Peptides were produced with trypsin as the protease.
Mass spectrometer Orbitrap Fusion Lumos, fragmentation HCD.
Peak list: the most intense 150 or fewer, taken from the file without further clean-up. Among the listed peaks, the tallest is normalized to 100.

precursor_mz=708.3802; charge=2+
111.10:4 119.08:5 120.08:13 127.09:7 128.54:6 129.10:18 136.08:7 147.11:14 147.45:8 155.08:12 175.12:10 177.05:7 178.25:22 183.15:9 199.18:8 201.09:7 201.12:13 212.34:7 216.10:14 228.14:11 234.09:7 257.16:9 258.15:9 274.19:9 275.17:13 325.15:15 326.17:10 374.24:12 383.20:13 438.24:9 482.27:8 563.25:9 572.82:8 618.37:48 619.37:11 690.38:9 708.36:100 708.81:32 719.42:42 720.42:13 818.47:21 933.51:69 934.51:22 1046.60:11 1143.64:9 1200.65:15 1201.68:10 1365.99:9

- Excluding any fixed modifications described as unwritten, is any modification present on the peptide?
  No modifications to list.

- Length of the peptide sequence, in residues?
  A total of 13 residues.

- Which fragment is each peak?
  147.11 is y1, 275.17 is y2, 374.24 is y3, 618.37 is y5, 719.42 is y6, 818.47 is y7, 933.51 is y8, 1046.60 is y9, 1143.64 is y10, 1200.65 is y11, 216.10 is b2, 129.10 is y1-H2O, 257.16 is y2-H2O, 258.15 is y2-NH3, 127.09 is int. GP-CO, 155.08 is int. GP, 201.12 is int. VT, 228.14 is int. VQ, 326.17 is int. PID, 383.20 is int. GPID, 120.08 is F immonium, 619.37 is y5 iso1, 720.42 is y6 iso1, 934.51 is y8 iso1

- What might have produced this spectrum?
  TNGPIDVTPFVQK, secure, 99%

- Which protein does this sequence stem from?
  DAF-16/FOXO Controlled, germline Tumor affecting (dct-18, O62277), residues 140 to 152.

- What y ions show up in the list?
  y1, y2, y3, y5, y6, y7, y8, y9, y10 and y11.

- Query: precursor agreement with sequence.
  Calculation gives m/z 708.3801, hence an error of +0.2 ppm.

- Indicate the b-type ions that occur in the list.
  b2.